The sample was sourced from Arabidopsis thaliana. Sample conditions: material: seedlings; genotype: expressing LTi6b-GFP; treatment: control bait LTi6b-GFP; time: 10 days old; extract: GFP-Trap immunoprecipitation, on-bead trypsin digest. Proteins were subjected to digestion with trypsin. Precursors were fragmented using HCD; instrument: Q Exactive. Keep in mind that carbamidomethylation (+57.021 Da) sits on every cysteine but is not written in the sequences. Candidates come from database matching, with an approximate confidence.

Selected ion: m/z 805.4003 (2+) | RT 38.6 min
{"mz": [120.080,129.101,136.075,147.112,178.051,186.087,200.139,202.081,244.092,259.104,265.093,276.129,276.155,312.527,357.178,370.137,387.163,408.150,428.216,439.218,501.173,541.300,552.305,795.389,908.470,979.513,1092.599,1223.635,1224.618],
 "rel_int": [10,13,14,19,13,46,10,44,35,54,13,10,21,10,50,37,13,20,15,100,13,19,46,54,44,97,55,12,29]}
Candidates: {"SNGQMLAINEIYEK": 0.99}
Modified residues: none; Precursor mass error: +2.7 ppm; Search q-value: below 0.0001; Measured neutral mass: 1608.786 Da
Annotation:
129.101,y1-H2O
136.075,immonium Y
147.112,y1
186.087,GQ internal
202.081,b2
244.092,NE internal
259.104,b3
276.155,y2
357.178,INE internal
370.137,b4-NH3
387.163,b4
428.216,AINE internal
439.218,y3
501.173,b5-NH3
552.305,y4
795.389,y6
908.470,y7
979.513,y8
1092.599,y9
1223.635,y10